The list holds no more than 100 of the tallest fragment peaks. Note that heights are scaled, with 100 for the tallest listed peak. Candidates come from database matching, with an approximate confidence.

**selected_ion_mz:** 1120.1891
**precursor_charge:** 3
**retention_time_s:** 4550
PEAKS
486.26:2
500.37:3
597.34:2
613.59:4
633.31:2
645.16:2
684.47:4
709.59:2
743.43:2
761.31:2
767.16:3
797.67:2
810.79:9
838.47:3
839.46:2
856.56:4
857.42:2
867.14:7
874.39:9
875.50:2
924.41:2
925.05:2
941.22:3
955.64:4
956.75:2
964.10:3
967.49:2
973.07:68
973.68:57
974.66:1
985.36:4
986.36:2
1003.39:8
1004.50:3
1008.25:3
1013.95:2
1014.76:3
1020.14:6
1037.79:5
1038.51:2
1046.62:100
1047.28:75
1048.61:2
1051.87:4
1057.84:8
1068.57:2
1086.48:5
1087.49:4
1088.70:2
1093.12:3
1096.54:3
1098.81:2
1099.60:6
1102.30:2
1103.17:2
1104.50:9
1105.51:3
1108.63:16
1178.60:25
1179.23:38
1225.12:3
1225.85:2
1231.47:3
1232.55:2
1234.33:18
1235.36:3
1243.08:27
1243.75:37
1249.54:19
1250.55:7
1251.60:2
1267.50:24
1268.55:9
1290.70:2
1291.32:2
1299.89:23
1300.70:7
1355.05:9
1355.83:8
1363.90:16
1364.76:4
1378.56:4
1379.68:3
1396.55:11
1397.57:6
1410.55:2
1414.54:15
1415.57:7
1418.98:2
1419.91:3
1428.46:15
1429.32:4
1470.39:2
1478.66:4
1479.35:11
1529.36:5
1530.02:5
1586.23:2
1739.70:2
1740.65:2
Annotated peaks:
mz,ion
500.37,y4
633.31,b6
684.47,y6
761.31,b7
810.79,y15^2
874.39,b8
875.50,b8 iso1
924.41,y17^2
955.64,y9
956.75,y9 iso1
973.07,y18^2
1003.39,b9
1004.50,b9 iso1
1046.62,y19^2
1057.84,y28^3
1086.48,b10-18
1104.50,b10
1105.51,b10 iso1
1178.60,y21^2
1234.33,y22-18^2 or y22-17^2
1243.08,y22^2
1249.54,b11-18
1267.50,b11
1268.55,b11 iso1
1299.89,y23^2
1355.05,y24-17^2 or y24-18^2
1363.90,y24^2
1396.55,b12-18
1414.54,b12
1415.57,b12 iso1
1428.46,y25^2
1478.66,y26^2
1529.36,y27^2
1739.70,b15
1740.65,b15 iso1
Ranked matches:
1) GMLTTEQLETYFPDLSDEAM(+15.99)DSALALTHSR - high
Chemical formula: C143H224N36O53S2; Monoisotopic mass: 3357.5381 Da; Error: +2.2 ppm; Share of listed intensity explained: 53%; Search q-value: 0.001; Neutral mass: 3357.545 Da

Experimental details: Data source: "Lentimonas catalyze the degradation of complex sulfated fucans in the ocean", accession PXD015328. Recorded for this sample: organism: Lentimonas sp; material: cells; extract: soluble proteins, in-gel tryptic digest. The protease here was trypsin. Fragmentation was carried out by CID, with LTQ Orbitrap as the instrument. The fragment scans are low resolution (about ±0.5 m/z).